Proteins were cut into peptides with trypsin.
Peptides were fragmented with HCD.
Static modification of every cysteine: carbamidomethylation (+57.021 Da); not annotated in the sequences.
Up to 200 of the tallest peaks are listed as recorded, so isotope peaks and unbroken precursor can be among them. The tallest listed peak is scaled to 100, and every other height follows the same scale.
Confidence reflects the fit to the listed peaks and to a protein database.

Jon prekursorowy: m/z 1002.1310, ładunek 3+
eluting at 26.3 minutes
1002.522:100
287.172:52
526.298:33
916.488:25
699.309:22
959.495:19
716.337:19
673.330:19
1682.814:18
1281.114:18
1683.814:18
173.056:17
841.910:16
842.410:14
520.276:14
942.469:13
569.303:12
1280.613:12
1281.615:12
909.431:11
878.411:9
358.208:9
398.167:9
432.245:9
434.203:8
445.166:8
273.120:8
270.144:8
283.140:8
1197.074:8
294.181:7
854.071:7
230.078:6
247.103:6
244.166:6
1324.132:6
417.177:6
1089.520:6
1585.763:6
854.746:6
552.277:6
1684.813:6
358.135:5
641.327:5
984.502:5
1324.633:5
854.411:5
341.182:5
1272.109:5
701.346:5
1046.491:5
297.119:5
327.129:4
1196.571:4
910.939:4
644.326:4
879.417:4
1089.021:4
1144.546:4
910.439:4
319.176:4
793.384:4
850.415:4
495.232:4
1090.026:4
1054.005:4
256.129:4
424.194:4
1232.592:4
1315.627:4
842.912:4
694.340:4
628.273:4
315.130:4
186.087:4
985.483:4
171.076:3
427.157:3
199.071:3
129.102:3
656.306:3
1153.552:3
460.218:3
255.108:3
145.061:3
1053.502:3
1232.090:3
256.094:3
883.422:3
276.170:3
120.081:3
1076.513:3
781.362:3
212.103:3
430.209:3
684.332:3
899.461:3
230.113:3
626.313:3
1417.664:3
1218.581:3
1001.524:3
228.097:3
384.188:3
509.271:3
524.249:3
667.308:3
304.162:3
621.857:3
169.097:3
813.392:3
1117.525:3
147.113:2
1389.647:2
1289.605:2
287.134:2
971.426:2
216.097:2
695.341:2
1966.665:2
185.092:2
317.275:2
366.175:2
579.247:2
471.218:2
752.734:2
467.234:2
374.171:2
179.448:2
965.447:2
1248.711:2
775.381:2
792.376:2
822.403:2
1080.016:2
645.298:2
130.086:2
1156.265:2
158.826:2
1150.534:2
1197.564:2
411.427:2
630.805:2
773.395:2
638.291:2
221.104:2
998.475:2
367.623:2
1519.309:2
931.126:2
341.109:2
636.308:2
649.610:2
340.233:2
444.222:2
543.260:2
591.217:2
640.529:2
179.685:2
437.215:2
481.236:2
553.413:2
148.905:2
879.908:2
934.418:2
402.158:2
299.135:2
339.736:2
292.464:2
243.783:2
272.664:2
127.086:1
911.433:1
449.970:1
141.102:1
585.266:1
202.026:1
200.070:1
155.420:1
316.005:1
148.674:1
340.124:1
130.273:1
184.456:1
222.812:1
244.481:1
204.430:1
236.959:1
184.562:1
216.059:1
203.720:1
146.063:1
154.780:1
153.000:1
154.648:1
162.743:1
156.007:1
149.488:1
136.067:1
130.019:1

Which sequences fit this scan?
[Carbamyl]-EGQSPASQAGTQHPPAQATAHSQSSPEFK
Posterior probability: 0.99

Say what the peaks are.
147.113 = y1, 294.181 = y2, 520.276 = y4, 304.162 = y5^2, 694.340 = y6, 822.403 = y7, 909.431 = y8, 1046.491 = y9, 1117.525 = y10, 1218.581 = y11, 1289.605 = y12, 1417.664 = y13, 1585.763 = y15, 793.384 = y15^2, 1682.814 = y16, 841.910 = y16^2, 1053.502 = y20^2, 1089.021 = y21^2, 1196.571 = y23^2, 1232.090 = y24^2, 1280.613 = y25^2, 1324.132 = y26^2, 173.056 = b1, 230.078 = b2, 358.135 = b3, 445.166 = b4, 129.102 = y1-H2O, 130.086 = y1-NH3, 276.170 = y2-H2O, 636.308 = y12-H2O^2, 1080.016 = y21-H2O^2, 1144.546 = y22-NH3^2, 1272.109 = y25-NH3^2, 1315.627 = y26-NH3^2, 340.124 = b3-H2O, 341.109 = b3-NH3, 427.157 = b4-H2O, 145.061 = a1, 212.103 = AGT-H2O internal, 230.113 = AGT internal, 255.108 = GQS-H2O internal, 256.129 = SPA internal, 273.120 = GQS internal, 287.134 = ASQ internal, 374.171 = PEF internal, 384.188 = QSPA internal, 424.194 = GTQH internal, 120.081 = imm F, 695.341 = y6+i, 842.410 = y16^2+i, 842.912 = y16^2+2i, 910.439 = y8+i, 1054.005 = y20^2+i, 1089.520 = y21^2+i, 1090.026 = y21^2+2i, 1197.074 = y23^2+i, 1232.592 = y24^2+i, 1281.114 = y25^2+i, 1281.615 = y25^2+2i, 1324.633 = y26^2+i, 1683.814 = y16+i, 1684.813 = y16+2i

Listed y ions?
y1, y2, y4, y5, y6, y7, y8, y9, y10, y11, y12, y13, y15, y16, y20, y21, y23, y24, y25 and y26.